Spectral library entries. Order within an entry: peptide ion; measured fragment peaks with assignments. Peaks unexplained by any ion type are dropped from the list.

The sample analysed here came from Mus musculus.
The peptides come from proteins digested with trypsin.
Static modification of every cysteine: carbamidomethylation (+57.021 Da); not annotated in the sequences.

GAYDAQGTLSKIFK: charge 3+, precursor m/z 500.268
101.071|36 [a2]
120.081|14 [imm(F)]
129.066|13 [b2]
129.102|20 [y1-H2O]
130.086|8 [y1-NH3]
136.076|100 [imm(Y)]
147.113|12 [y1]
159.076|10 [int(GT)]
183.113|3 [int(LS-H2O)]
186.087|2 [int(QG)]
187.071|6 [int(DA)]
187.144|4 [int(TL-CO)]
197.128|2 [int(TL-H2O)]
200.103|6 [int(AQ)]
201.123|3 [int(LS)]
215.139|2 [int(TL)]
216.134|4 [int(SK)]
251.101|8 [int(YD-CO)]
276.171|3 [y2-H2O]
279.098|19 [int(YD)]
292.128|2 [b3]
294.181|12 [y2]
315.129|3 [int(DAQ)]
350.134|5 [int(AYD)]
407.265|4 [y3]
447.275|3 [y8^2]
502.300|7 [y9-H2O^2]
502.793|13 [y9-NH3^2]
511.304|5 [y9^2]
546.825|9 [y10^2]
595.333|2 [y11-H2O^2]
595.822|2 [y11-NH3^2]
604.337|15 [y11^2]
622.391|11 [y5]
677.351|2 [y12-NH3^2]
685.866|5 [y12^2]
735.477|9 [y6]
836.523|5 [y7]
875.526|4 [y8-H2O]
893.546|29 [y8]
1004.573|5 [y9-NH3]
1021.606|2 [y9]
1092.646|2 [y10]
Reliability: very strong, 99%

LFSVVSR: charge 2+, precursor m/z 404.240
112.087|4 [imm(R-NH3)]
120.081|54 [imm(F)]
158.092|14 [y1-NH3]
175.119|83 [y1]
233.165|44 [a2]
245.124|6 [y2-NH3]
261.158|8 [b2]
262.150|4 [y2]
344.190|5 [y3-NH3]
361.219|13 [y3]
460.288|8 [y4]
529.308|5 [y5-H2O]
547.320|100 [y5]
676.374|6 [y6-H2O]
694.385|24 [y6]
Reliability: very strong, 99%

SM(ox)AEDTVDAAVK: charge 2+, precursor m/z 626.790
102.055|8 [imm(E)]
129.102|17 [y1-H2O]
130.086|12 [y1-NH3]
143.081|32 [int(AA)]
147.113|21 [y1]
171.076|37 [b2-CH4SO]
173.091|2 [int(AE-CO)]
187.072|3 [int(DA)]
191.085|3 [int(M(ox)A-CO)]
201.087|6 [int(AE)]
201.122|3 [int(TV)]
217.062|3 [b2-H2O]
217.082|3 [int(DT)]
219.079|5 [int(M(ox)A)]
235.074|95 [b2]
242.112|13 [b3-CH4SO]
245.076|3 [int(ED)]
246.180|13 [y2]
258.107|5 [int(DAA)]
278.115|4 [a3]
288.098|5 [b3-H2O]
306.112|25 [b3]
316.114|3 [int(AED)]
316.151|3 [int(DTV)]
317.218|15 [y3]
357.178|4 [int(VDAA)]
371.155|5 [b4-CH4SO]
388.255|31 [y4]
435.152|5 [b4]
503.282|18 [y5]
574.269|4 [y11-H2O^2]
594.789|16 [prec-CH4SO^2]
602.351|13 [y6]
703.399|20 [y7]
818.423|46 [y8]
929.456|8 [y9-H2O]
947.467|36 [y9]
1000.487|5 [y10-H2O]
1018.504|100 [y10]
Reliability: very strong, 99%

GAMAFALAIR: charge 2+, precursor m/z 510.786
101.071|15 [a2]
104.053|73 [imm(M)]
120.081|30 [imm(F)]
129.066|9 [b2]
158.092|7 [y1-NH3]
175.119|41 [y1]
260.106|33 [b3]
271.174|4 [y2-NH3]
288.203|5 [y2]
290.148|6 [int(AFA)]
303.148|4 [a4]
331.142|10 [b4]
342.213|4 [y3-NH3]
350.151|3 [int(MAF)]
359.241|16 [y3]
403.231|6 [int(AFAL)]
421.189|3 [int(AMAF)]
472.325|24 [y4]
543.361|55 [y5]
690.429|100 [y6]
761.466|75 [y7]
892.508|15 [y8]
Reliability: very strong, 99%